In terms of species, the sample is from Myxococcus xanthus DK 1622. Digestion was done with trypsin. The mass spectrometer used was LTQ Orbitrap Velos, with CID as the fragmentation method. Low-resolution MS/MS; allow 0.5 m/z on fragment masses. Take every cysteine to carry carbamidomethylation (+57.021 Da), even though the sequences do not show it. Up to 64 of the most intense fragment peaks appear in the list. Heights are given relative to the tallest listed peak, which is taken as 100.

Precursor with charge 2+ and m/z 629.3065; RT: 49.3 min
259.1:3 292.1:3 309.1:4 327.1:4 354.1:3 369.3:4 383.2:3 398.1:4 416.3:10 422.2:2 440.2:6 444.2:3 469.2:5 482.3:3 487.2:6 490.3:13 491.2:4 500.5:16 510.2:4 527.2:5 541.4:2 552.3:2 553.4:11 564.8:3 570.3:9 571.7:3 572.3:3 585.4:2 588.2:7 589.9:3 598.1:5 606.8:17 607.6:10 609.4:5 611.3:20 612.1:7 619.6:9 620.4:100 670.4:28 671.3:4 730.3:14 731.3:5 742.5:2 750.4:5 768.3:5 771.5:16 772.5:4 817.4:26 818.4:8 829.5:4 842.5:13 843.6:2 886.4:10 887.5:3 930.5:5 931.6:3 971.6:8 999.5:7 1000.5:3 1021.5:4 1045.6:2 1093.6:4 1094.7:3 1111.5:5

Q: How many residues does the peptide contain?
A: 11 residues long.

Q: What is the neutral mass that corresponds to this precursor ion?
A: 1256.598 Da, from (m/z − 1.00728) × 2.

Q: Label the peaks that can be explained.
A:
- 490.3: y4
- 742.5: y6
- 829.5: y7
- 886.4: y8
- 999.5: y9
- 500.5: y9(2+)
- 259.1: b2
- 768.3: b7
- 354.1: b3-18
- 750.4: b7-18
- 1093.6: b10-18
- 620.4: prec-18(2+)
- 491.2: y4+i
- 887.5: y8+i
- 1000.5: y9+i
- 1094.7: b10-18+i

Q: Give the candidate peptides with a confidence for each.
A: EELGSDHPFVK (0.99)